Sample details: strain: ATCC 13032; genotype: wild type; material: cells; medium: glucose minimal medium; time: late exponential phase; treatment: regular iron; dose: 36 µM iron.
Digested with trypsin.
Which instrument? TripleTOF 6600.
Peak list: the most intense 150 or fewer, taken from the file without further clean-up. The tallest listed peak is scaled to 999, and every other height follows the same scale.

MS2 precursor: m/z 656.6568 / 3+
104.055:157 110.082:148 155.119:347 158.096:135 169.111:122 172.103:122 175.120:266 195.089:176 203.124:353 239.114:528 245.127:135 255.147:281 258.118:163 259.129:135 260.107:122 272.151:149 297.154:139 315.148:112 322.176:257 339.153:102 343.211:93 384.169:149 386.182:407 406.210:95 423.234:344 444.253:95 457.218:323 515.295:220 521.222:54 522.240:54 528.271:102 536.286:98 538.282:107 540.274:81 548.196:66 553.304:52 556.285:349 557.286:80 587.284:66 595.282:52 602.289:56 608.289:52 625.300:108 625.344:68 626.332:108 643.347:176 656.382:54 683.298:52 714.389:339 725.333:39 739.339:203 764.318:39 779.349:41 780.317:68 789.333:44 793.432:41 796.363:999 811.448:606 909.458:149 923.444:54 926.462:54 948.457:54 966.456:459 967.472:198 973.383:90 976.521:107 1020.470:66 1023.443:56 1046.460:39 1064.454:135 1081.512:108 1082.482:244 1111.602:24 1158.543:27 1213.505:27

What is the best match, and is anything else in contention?
1) THFAVVGDSQDPAQATAPR (confidence 99%)

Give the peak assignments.
ion	m/z
y1	175.12
y3	343.21
y4	444.25
y5	515.30
y6	643.35
y6^2+	322.18
y7	714.39
y8	811.45
y9	926.46
b2	239.11
b3	386.18
b4	457.22
b5	556.29
y2-NH3	255.15
y6-H2O	625.34
y6-NH3	626.33
y8-H2O	793.43
y9-NH3	909.46
b5-H2O	538.28
internal-PAQ	297.15
internal-PAQATA	540.27
b5 isotope	557.29

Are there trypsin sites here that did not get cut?
Count: 0.

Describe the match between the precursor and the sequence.
The mass error is -0.6 ppm, as the calculated m/z is 656.6572.

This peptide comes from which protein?
Precorrin-6B methylase 1 (Cgl1483, Q8NQF2), residues 17 to 35.